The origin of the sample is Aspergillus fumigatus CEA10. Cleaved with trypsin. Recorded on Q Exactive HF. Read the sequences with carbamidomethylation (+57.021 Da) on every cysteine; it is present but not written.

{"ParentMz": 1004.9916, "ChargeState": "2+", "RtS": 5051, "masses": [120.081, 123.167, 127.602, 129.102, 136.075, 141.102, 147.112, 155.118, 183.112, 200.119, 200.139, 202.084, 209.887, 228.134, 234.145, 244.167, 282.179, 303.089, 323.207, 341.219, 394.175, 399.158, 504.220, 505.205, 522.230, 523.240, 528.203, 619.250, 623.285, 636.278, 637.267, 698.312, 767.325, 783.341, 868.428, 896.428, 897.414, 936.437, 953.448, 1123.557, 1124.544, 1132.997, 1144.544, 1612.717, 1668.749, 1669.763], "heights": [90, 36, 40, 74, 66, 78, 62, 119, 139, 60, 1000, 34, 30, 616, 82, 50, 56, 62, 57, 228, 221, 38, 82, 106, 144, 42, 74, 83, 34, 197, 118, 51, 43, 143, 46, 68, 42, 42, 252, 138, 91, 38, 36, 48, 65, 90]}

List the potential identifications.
{"NLIGGGSGTEGLGLFNQCSK": 0.99}

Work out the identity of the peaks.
{"147.112": "y1+", "234.145": "y2+", "394.175": "y3+", "522.230": "y4+", "636.278": "y5+", "783.341": "y6+", "896.428": "y7+", "953.448": "y8+", "1123.557": "y10+", "1668.749": "y17+", "228.134": "b2+", "341.219": "b3+", "129.102": "y1-H2O+", "504.220": "y4-H2O+", "505.205": "y4-NH3+", "619.250": "y5-NH3+", "323.207": "b3-H2O+", "200.139": "a2+", "202.084": "internal GGS", "120.081": "immonium F", "1669.763": "y17+ M+1"}

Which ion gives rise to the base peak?
m/z 200.139 is identified as a2+, representing the first 2 residues (NL), charge 1+, minus CO.

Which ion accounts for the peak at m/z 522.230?
The peak at m/z 522.230 comes from y4+, that is, the last 4 residues (QCSK), charge 1+.

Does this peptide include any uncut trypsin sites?
Zero missed sites.